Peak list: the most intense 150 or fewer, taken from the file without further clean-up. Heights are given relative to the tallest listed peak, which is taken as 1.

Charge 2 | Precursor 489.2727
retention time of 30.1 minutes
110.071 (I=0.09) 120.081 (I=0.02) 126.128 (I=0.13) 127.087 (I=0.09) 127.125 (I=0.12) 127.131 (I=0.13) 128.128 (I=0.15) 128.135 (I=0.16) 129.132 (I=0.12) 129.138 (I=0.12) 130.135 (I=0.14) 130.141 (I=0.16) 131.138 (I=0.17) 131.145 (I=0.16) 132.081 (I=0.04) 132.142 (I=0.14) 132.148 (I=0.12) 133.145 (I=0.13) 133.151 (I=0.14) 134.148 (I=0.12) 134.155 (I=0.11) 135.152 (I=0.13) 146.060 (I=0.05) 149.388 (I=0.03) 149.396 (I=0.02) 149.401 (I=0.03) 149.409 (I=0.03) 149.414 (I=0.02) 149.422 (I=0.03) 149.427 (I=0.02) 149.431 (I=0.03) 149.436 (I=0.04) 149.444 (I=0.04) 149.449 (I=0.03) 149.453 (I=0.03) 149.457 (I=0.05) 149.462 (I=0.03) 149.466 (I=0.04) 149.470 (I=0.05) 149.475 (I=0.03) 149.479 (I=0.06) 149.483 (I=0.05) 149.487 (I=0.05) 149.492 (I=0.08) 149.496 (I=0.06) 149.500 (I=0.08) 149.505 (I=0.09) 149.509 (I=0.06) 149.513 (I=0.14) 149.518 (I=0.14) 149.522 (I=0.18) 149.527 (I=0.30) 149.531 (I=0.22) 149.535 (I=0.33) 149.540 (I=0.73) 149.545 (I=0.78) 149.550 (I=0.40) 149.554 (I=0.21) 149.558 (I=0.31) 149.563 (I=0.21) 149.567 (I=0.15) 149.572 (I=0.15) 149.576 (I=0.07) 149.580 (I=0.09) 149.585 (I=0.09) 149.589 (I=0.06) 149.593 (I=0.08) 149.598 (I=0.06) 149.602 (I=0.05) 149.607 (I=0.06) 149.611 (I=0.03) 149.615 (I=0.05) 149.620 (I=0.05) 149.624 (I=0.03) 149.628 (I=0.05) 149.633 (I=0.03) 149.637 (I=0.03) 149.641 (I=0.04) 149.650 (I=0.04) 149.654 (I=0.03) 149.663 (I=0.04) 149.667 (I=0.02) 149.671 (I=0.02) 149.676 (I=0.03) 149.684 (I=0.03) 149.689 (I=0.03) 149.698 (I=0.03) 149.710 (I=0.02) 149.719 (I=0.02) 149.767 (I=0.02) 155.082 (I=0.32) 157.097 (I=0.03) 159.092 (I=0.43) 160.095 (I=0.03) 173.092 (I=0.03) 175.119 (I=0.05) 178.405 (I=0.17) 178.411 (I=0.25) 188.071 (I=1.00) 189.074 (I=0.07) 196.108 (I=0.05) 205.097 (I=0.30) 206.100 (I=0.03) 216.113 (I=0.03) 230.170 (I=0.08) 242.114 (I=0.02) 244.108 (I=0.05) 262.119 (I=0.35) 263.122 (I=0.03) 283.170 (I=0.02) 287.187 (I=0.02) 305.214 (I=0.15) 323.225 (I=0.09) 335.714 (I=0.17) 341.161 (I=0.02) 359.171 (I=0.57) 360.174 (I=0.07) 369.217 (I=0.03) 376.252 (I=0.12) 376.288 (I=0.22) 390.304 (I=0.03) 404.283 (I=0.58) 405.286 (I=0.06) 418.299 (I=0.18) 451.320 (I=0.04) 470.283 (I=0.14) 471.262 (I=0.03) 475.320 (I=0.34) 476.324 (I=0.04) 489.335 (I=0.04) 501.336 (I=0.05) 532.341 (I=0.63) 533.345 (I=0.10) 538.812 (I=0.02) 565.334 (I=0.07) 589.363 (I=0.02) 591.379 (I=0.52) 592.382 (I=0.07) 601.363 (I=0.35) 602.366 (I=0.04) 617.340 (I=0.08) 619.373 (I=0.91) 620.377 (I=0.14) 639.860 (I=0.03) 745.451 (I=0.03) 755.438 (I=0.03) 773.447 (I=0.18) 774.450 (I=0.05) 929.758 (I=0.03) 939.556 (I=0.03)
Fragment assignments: 205.097: y(1), 262.119: y(2), 359.171: y(3), 404.283: b(1), 475.320: b(2), 532.341: b(3), 619.373: b(4), 773.447: b(6), 244.108: y(2)-H2O, 341.161: y(3)-H2O, 601.363: b(4)-H2O, 755.438: b(6)-H2O, 376.288: a(1), 591.379: a(4), 745.451: a(6), 242.114: internal-GSP, 159.092: immonium W, 305.214: whole tag, 126.128: reporter ion, 127.125: reporter ion, 127.131: reporter ion, 128.128: reporter ion, 128.135: reporter ion, 129.132: reporter ion, 129.138: reporter ion, 130.135: reporter ion, 130.141: reporter ion, 131.138: reporter ion, 131.145: reporter ion, 132.142: reporter ion, 132.148: reporter ion, 133.145: reporter ion, 133.151: reporter ion, 134.148: reporter ion, 134.155: reporter ion, 135.152: reporter ion, 160.095: immonium W M+1, 206.100: y(1) M+1, 263.122: y(2) M+1, 360.174: y(3) M+1, 405.286: b(1) M+1, 476.324: b(2) M+1, 533.345: b(3) M+1, 592.382: a(4) M+1, 602.366: b(4)-H2O M+1, 620.377: b(4) M+1, 774.450: b(6) M+1
Top candidate: (+304.21)-VAGSPGW
Confidence: 0.98
Next best: none
Calculated monoisotopic mass: 976.5303 Da; Mass error: +0.6 ppm; Bond coverage: 6 of 6; Species: Homo sapiens; Precursor neutral mass: 976.531 Da; Peptide ends: one end was not made by the enzyme; Stretches of unproven order: none

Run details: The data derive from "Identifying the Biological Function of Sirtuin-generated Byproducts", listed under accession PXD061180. Species of origin: Homo sapiens. Digested with trypsin. The peptide ions were fragmented by HCD; the mass spectrometer was Orbitrap Fusion Lumos.